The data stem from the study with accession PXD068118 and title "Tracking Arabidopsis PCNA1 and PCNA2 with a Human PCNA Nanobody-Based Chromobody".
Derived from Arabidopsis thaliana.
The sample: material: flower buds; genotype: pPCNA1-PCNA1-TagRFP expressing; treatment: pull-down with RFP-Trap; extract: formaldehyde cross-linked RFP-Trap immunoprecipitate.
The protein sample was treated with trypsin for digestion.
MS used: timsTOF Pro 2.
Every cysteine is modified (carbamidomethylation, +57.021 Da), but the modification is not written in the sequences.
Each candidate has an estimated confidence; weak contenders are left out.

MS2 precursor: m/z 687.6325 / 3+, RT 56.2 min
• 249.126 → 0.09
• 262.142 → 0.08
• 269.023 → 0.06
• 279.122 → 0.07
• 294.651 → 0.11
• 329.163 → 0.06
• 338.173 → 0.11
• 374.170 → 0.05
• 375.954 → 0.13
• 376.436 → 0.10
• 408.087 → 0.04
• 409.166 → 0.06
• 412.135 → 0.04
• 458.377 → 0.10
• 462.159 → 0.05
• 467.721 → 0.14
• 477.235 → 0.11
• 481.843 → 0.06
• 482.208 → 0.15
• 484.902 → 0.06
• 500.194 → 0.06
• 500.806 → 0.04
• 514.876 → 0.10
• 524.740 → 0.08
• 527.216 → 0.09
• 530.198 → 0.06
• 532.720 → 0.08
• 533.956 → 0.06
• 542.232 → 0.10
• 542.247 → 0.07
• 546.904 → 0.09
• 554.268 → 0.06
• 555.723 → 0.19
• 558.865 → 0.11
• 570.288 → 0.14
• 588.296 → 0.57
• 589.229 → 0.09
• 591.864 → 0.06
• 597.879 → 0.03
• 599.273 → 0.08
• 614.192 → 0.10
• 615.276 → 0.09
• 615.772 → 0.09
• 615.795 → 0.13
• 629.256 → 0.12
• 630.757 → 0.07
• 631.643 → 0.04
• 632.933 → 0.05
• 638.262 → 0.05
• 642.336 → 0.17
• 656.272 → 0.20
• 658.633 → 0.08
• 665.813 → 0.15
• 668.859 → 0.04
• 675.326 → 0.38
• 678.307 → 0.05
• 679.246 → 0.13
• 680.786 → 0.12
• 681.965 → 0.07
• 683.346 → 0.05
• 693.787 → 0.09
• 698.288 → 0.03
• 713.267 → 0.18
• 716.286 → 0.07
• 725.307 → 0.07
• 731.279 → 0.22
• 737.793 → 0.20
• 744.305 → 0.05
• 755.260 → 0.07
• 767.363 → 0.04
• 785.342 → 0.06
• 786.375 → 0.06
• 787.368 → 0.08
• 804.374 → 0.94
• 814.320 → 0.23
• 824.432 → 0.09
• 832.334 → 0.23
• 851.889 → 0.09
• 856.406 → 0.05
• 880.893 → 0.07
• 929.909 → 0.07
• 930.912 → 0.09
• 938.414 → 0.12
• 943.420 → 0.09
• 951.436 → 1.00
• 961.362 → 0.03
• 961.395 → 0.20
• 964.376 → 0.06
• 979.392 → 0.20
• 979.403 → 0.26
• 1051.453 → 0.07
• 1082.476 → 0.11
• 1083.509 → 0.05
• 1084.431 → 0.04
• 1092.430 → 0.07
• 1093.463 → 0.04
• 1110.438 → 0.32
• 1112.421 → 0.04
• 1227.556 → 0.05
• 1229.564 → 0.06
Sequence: ADDGGDTVTFMFESPTQDK (99%)
Modified residues: none
Molecular formula: C87H129N21O35S
Share of listed intensity explained: 49%
Bond coverage: 9 of 18
Source protein: Proliferating cellular nuclear antigen 1 (PCNA, Q9M7Q7)
Stretches of unproven order: A1-G4, G5-V8, P15-Q17, D18-K19
Ion assignments: {"262.142": "y(2)+", "294.651": "y(5)++", "329.163": "y(6)-H2O++", "338.173": "y(6)++", "570.288": "y(5)-H2O+", "588.296": "y(5)+", "615.276": "y(10)++", "615.772": "y(10)++ iso1", "665.813": "y(11)++", "675.326": "y(6)+", "681.965": "precursor-NH3+++", "713.267": "b(8)-H2O+", "731.279": "b(8)+", "786.375": "y(7)-H2O+", "804.374": "y(7)+", "814.320": "b(9)-H2O+", "832.334": "b(9)+", "851.889": "y(15)++", "951.436": "y(8)+", "961.395": "b(10)-H2O+", "979.403": "b(10)+", "1082.476": "y(9)+", "1092.430": "b(11)-H2O+", "1110.438": "b(11)+", "1229.564": "y(10)+"}